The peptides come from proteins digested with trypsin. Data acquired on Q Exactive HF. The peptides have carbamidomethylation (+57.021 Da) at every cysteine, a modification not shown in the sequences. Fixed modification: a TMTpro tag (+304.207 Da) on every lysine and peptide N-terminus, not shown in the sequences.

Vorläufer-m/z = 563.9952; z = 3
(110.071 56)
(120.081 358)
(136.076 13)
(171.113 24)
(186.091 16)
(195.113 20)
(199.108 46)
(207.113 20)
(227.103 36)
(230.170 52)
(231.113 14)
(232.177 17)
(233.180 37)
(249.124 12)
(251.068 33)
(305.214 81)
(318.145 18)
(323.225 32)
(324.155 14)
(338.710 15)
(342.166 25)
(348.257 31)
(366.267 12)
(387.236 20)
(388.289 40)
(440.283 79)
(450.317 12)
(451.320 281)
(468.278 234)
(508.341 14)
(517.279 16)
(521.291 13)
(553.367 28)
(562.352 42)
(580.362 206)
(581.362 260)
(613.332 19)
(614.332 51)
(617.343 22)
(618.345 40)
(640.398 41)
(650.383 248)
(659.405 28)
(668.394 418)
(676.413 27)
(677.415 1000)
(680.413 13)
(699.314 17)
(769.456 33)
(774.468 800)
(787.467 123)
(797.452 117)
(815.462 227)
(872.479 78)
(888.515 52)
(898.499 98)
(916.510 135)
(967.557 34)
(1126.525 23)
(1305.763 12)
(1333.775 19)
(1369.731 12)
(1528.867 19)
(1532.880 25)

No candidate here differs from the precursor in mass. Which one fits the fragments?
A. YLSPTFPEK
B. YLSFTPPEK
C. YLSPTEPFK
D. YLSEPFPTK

The answer is B.

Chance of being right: 0.99
Fragment ions:
immonium F 120.081
immonium Y 136.076
internal-TP-CO 171.113
internal-PP 195.113
internal-TP 199.108
internal-PE 227.103
internal-FT-H2O 231.113
internal-FT 249.124
tag ion 305.214
internal-PPE 324.155
a1 440.283
y1 451.320
b1 468.278
a2 553.367
y2-H2O 562.352
y2 580.362
b2 581.362
a3 640.398
b3-H2O 650.383
y3-H2O 659.405
b3 668.394
y3 677.415
y4 774.468
a4 787.467
b4-H2O 797.452
b4 815.462
a5 888.515
b5-H2O 898.499
b5 916.510